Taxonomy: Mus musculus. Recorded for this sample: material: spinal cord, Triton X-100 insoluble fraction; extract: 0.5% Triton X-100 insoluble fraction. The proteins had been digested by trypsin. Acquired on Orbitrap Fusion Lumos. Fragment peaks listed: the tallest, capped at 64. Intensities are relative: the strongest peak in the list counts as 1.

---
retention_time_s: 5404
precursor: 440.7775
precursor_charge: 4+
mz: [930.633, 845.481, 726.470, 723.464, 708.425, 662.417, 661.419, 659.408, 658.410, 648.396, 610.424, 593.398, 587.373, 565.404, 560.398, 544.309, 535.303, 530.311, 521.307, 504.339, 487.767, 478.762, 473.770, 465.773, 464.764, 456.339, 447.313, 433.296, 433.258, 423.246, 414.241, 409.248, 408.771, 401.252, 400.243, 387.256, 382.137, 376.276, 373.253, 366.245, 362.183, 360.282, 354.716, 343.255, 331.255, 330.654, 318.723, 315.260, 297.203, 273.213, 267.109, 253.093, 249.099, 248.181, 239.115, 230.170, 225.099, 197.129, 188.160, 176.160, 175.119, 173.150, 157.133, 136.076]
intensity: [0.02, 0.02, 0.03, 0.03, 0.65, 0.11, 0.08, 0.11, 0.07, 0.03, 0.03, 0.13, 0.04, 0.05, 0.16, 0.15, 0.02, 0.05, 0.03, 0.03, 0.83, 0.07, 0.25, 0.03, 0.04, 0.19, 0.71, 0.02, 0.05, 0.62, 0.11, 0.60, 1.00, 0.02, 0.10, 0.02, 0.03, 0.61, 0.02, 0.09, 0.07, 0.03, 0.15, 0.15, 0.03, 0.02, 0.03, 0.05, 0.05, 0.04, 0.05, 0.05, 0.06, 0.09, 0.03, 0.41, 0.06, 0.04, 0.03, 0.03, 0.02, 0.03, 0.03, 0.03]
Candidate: [+229.1629]-LLHDHELLLAK[+229.1629]
Certainty: very high
Mods: a TMT 6/10/11-plex tag on the N-terminus and a TMT 6/10/11-plex tag on K11
Monoisotopic mass: 1759.0762 Da
Precursor mass error: +2.7 ppm
Intensity explained: 61%
Bonds covered: 10 of 10
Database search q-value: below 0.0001
Taxon: Mus musculus
Order not fixed by the main ion series: none
Marked peaks:
225.099  internal HD-CO
230.170  whole tag
239.115  internal HE-CO
249.099  internal HE-H2O
253.093  internal HD
267.109  internal HE
297.203  b3++
315.260  a1
343.255  b1
354.716  b4++
376.276  y1
382.137  internal DHE
414.241  b5-H2O++
423.246  b5++
447.313  y2
456.339  b2
478.762  b6-H2O++
487.767  b6++
535.303  b7-H2O++
544.309  b7++
560.398  y3
565.404  a3
593.398  b3
708.425  b4
845.481  b5